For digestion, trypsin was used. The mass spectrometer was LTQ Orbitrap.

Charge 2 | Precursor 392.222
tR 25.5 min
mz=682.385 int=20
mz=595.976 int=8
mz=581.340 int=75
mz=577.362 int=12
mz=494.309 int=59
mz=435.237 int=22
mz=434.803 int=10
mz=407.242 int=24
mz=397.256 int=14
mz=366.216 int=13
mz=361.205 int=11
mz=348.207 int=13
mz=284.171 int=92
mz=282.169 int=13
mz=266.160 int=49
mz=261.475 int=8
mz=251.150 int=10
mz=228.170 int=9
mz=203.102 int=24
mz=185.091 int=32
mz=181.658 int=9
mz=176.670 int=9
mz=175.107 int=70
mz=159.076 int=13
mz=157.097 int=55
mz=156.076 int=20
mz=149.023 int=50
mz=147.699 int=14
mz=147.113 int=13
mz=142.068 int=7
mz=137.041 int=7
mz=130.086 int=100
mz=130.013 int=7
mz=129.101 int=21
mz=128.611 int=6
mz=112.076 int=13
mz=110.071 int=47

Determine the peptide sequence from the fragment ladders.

Precursor record: m/z 392.222 | charge 2+ | neutral mass 782.429 Da.

y series, read from the C-terminus, beginning at water plus a proton (19.018):
y1 147.113: +128.095 = K
y2 284.171: +137.058 = H
y3 397.256: +113.085 = L/I
y4 494.309: +97.053 = P
y5 581.340: +87.031 = S
y6 682.385: +101.045 = T
End of the y ladder to MH+: 101.05 = T

The peptide matched here is TTSPIHK; its mass is calculated as 782.429 Da. Note that the steps do not separate L from I.

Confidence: 99%
Peak identities:
110.07 → imm H
129.10 → y1-H2O+
130.09 → y1-NH3+
147.11 → y1+
175.11 → a2+
185.09 → b2-H2O+
203.10 → b2+
251.15 → internal-IH
266.16 → y2-H2O+
282.17 → y5-H2O++
284.17 → y2+
397.26 → y3+
435.24 → internal-SPIH
494.31 → y4+
581.34 → y5+
682.39 → y6+